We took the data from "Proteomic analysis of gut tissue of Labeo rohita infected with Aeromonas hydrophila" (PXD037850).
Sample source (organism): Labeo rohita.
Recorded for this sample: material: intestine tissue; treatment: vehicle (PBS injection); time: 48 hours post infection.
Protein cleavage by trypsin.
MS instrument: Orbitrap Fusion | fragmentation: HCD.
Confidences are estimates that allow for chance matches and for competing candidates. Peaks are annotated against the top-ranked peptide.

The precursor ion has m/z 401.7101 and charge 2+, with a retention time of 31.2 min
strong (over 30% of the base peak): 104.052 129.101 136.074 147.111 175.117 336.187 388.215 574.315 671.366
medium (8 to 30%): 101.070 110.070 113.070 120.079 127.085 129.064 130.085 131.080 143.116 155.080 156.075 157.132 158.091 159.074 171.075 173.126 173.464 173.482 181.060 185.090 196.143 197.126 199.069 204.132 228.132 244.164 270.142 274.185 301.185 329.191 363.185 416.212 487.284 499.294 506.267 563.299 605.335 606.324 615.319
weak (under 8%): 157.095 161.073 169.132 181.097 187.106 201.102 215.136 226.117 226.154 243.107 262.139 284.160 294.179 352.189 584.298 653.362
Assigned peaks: y1 +K = 147.111; y2 +P = 244.164; y3 +G = 301.185; y4 +S = 388.215; y5 +V = 487.284; y6 +S = 574.315; y7 +P = 671.366; y7^2+ = 336.187; y1-18 = 129.101; y1-17 = 130.085; y2-18 = 226.154; y3-17 = 284.160; y7-18 = 653.362; a2 = 201.102; GP-28 internal = 127.085; GP internal = 155.080; PS-28 internal = 157.095; PS internal = 185.090; SV internal = 187.106; M immonium = 104.052
Matches: {"MPSVSGPK": 0.99}
Modifications: none | Elemental formula: C34H59N9O11S | Monoisotopic mass: 801.4055 Da | Precursor error: +0.2 ppm | Explained intensity: 51% | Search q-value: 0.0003 | Order taken from the database: none